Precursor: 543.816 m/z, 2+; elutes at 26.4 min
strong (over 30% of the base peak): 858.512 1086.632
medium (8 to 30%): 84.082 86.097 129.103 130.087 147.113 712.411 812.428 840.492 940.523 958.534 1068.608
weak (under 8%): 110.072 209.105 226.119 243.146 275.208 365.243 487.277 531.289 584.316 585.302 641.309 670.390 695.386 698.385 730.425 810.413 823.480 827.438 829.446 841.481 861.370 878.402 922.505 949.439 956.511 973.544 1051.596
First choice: IDERAINKK
Est. probability: 99%
Mods: none
Calculated mass: 1085.6193 Da
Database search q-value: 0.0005
Measured neutral mass: 1085.617 Da
Fragment matches: Imm-K-NH3 84.082 | Imm-L/I 86.097 | y1-H2O 129.103 | y1-NH3 130.087 | y1 147.113 | int NK 243.146 | y2 275.208 | y6++ 365.243 | y8++ 487.277 | b5 585.302 | a6 670.390 | b6 698.385 | b7 812.428 | y7 858.512 | b8-H2O 922.505 | b8 940.523 | y8-NH3 956.511 | y8 973.544 | prec 1086.632

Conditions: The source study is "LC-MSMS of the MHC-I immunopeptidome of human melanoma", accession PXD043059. The sample derives from Homo sapiens. Sample conditions: extract: MHC class I immunoprecipitated peptides. No enzymatic digestion preceded the measurement of these peptides. Analysis was carried out on orbitrap.